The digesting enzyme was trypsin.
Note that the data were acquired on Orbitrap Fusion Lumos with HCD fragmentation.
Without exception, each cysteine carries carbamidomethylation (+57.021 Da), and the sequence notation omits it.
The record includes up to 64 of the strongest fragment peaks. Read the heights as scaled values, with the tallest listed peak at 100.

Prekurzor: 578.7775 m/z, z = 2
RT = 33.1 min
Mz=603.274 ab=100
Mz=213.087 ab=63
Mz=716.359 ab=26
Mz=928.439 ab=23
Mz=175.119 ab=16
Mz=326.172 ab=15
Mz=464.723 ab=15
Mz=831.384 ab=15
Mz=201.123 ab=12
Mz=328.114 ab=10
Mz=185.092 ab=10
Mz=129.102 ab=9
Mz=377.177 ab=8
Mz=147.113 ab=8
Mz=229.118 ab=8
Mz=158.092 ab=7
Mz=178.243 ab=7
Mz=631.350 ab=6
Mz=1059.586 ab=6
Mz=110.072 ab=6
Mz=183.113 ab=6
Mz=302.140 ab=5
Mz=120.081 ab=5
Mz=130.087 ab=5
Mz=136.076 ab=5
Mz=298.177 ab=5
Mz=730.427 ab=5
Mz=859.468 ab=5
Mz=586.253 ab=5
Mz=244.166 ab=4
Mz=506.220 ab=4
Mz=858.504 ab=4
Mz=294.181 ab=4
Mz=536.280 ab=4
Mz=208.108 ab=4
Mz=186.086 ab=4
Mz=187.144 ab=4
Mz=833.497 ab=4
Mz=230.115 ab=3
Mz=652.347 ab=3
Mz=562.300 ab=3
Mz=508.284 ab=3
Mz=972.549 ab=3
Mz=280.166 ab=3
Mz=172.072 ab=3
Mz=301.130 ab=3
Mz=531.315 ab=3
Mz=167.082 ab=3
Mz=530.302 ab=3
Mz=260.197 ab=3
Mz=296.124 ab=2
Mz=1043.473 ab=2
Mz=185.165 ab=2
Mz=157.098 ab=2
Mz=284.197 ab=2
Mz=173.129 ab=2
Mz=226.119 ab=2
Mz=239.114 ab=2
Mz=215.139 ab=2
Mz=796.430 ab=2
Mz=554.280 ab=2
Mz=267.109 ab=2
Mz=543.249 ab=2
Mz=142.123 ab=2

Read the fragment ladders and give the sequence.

Given a precursor m/z of 578.7775 and a charge of 2+, the neutral mass equals 1155.540 Da.

Stepping through the y ions from the C-terminus, beginning from water plus a proton (19.018):
y1 175.119: +156.101 = R
y3 377.177: +202.058 = a gap that fits A + M, or D + S (order open)
y4 506.220: +129.043 = E
y5 603.274: +97.054 = P
y6 716.359: +113.085 = L/I
y7 831.384: +115.025 = D
y8 928.439: +97.055 = P
y9 1043.473: +115.034 = D
Between the last y ion and the whole peptide (MH+): 113.07 = L/I

Beginning at a proton (1.007), read the b ions from the N-terminus:
b2 229.118: +228.111 = a gap that fits D + L/I, or E + V, or M + P (order open)
b3 326.172: +97.054 = P
b5 554.280: +228.108 = a gap that fits D + L/I, or E + V, or M + P (order open)

The steps fix LDPDLPE[gap 202.058]R, where a mass stands for residues that they leave open. Any L could be I.

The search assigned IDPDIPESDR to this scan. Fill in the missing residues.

Gap 202.058 -> SD (202.059)
Calculated mass 1155.541 Da; observed 1155.540 Da.

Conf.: near certain
Annotated peaks: 603.274 y5, 213.087 internal DP, 716.359 y6, 928.439 y8, 175.119 y1, 326.172 b3, 464.723 y8(2+), 831.384 y7, 201.123 a2, 328.114 internal DPD, 185.092 internal DP-CO, 377.177 y3, 229.118 b2, 158.092 y1-NH3, 302.140 y5(2+), 298.177 a3, 506.220 y4, 1043.473 y9, 554.280 b5